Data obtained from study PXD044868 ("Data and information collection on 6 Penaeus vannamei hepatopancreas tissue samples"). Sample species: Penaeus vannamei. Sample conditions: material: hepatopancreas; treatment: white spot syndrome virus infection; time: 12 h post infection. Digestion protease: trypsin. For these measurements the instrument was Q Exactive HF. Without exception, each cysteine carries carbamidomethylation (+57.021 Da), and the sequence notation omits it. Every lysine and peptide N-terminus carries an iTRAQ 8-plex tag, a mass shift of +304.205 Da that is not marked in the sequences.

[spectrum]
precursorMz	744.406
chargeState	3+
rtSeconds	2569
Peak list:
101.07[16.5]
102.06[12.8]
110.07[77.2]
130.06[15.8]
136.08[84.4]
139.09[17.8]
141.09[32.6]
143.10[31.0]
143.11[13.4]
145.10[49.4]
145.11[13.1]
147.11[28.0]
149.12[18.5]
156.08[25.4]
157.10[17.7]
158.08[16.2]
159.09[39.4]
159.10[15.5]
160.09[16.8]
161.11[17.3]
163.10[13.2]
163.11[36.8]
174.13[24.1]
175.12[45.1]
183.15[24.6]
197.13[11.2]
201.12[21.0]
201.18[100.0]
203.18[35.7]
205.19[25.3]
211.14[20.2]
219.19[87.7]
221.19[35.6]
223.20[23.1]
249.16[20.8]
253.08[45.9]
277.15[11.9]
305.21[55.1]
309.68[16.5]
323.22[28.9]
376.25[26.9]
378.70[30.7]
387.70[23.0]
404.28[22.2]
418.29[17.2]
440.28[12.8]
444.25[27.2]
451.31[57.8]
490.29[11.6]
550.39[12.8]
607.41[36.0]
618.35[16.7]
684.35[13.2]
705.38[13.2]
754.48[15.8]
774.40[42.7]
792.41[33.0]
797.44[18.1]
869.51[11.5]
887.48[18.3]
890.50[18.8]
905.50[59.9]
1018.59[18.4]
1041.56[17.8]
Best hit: ANQSSLLATGDDFGKV [99%]
Modified residues: only the fixed ones
Chemical formula: C83[13C]14H159N25[15N]2O32
Intensity explained: 19%
Cleavages seen: 12 of 15
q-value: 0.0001
Species: Penaeus vannamei
Measured neutral mass: 2230.196 Da
Termini: one end was not made by the enzyme
Residues the ladder does not order: A8-T9, G10-D11, K15-V16
Fragment matches: 101.07 = imm. Q, 376.25 = b1, 490.29 = b2, 550.39 = y2, 607.41 = y3, 618.35 = b3, 705.38 = b4, 754.48 = y4, 774.40 = b5-18, 792.41 = b5, 869.51 = y5, 887.48 = b6-18, 905.50 = b6, 1018.59 = b7, 1041.56 = y7